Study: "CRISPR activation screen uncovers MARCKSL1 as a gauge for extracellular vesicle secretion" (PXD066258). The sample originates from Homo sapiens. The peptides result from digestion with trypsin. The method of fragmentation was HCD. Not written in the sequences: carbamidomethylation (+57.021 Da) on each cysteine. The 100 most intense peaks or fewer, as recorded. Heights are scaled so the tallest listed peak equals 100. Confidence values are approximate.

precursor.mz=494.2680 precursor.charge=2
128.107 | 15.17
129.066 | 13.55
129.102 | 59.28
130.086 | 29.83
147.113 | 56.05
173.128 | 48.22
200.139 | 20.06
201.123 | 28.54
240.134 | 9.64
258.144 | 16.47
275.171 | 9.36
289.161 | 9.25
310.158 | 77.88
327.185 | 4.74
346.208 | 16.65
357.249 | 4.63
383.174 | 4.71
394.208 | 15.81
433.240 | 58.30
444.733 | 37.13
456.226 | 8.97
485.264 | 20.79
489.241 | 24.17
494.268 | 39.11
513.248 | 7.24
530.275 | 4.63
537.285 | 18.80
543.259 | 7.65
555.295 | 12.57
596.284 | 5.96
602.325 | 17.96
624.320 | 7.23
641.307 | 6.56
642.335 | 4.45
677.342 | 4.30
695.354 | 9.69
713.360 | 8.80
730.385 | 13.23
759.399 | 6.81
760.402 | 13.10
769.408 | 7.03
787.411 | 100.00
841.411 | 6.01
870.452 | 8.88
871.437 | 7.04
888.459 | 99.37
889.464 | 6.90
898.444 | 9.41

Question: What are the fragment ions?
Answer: 129.102 (y1-H2O), 130.086 (y1-NH3), 147.113 (y1), 173.128 (a2), 201.123 (b2), 258.144 (y2-NH3), 275.171 (y2), 346.208 (y3), 394.208 (y5++), 433.240 (y4), 444.733 (y6++), 456.226 (TK[Biotin] internal), 485.264 (p-H2O++), 494.268 (p++), 513.248 (K[Biotin]SA internal), 537.285 (b3-H2O), 543.259 (TK[Biotin]S internal), 555.295 (b3), 624.320 (b4-H2O), 641.307 (K[Biotin]SAQ internal), 695.354 (b5-H2O), 713.360 (b5), 769.408 (y5-H2O), 787.411 (y5), 870.452 (y6-H2O), 871.437 (y6-NH3), 888.459 (y6), 889.464 (y6 isotope)

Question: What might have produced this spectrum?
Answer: VTK[Biotin]SAQK - 0.90

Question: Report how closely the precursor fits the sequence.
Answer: The deviation from the calculated m/z of 494.2682 is -0.5 ppm.

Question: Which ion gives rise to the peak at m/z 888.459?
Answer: The peak at m/z 888.459 comes from y6, that is, the last 6 residues (TKSAQK), charge 1+.

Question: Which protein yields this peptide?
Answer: Elongation factor 1-alpha 1 (EEF1A1, P68104), residues 451 to 457; the same sequence is also encoded elsewhere (other genes: 2).

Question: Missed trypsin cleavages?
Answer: Missed cleavages: none.